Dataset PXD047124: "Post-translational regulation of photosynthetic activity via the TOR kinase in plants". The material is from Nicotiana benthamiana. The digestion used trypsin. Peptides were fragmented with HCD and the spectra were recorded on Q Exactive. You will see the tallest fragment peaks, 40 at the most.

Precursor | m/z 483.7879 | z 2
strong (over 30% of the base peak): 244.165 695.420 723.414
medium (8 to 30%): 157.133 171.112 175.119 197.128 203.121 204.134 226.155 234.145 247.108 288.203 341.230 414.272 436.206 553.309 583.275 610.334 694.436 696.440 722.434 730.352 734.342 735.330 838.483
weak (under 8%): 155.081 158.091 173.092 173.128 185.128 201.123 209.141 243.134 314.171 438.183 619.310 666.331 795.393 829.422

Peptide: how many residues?
The peptide has 9 residues.

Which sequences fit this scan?
ALRPN[Deamidated]GLPK 0.95

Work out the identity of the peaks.
244.165 -> y2, 414.272 -> y4, 185.128 -> b2, 341.230 -> b3, 553.309 -> b5, 610.334 -> b6, 723.414 -> b7, 226.155 -> y2-H2O, 157.133 -> a2, 695.420 -> a7, 171.112 -> int GL